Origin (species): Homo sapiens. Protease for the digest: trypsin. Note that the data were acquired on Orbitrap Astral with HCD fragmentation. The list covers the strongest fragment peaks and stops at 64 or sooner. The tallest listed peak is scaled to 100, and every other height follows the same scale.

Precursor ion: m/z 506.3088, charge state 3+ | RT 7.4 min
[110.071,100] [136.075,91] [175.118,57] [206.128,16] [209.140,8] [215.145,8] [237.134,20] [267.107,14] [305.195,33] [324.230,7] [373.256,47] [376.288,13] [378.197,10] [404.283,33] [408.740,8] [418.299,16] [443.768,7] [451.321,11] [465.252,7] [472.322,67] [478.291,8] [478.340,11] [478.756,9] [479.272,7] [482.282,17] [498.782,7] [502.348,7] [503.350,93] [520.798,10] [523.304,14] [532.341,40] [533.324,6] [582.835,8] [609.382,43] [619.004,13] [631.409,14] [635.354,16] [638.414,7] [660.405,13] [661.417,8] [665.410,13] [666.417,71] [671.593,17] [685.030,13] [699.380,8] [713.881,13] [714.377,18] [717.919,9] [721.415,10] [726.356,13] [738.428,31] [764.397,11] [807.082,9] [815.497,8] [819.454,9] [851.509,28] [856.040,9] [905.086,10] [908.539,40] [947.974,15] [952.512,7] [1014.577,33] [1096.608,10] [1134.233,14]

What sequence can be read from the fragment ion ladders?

Precursor m/z 506.3088 at 3+ works out to 1515.905 Da neutral mass.

y series read C-terminus first; origin at water plus a proton (19.018):
y1 175.118: +156.100 = R
y3 373.256: +198.138 = a gap consistent with V + V
y4 472.322: +99.066 = V
y5 609.382: +137.060 = H
y6 738.428: +129.046 = E
y7 851.509: +113.081 = L/I
y8 1014.577: +163.068 = Y
Subtract the last y ion from the whole peptide (MH+): 502.33 = a gap consistent with V + V, after taking off the terminal +304.21

b series, reading in from the N-terminus, initial value a proton (1.007):
b1 404.283: +403.276 = V with the terminal +304.21
b2 503.350: +99.067 = V
b3 666.417: +163.067 = Y
b5 908.539: +242.122 = a gap that could be E + L/I

Partial sequence: [+304.2071]-VVYLEHV[gap 198.138]R. Each L may be isoleucine.

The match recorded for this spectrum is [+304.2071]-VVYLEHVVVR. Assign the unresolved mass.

VV weighs 198.137, for the gap of 198.138.
Calculated mass 1515.910 Da; observed 1515.905 Da.

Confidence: very strong
Fragment assignments: 110.071 imm. H | 503.350 b(2) | 136.075 imm. Y | 666.417 b(3) | 472.322 y(4) | 175.118 y(1) | 373.256 y(3) | 609.382 y(5) | 908.539 b(5) | 305.195 y(5)++ | 404.283 b(1) | 1014.577 y(8) | 738.428 y(6) | 851.509 y(7) | 237.134 internal HV | 523.304 b(6)++ | 267.107 internal EH | 376.288 a(1) | 1096.608 y(9)-NH3 | 209.140 internal HV-CO | 638.414 a(3) | 498.782 y(8)-H2O++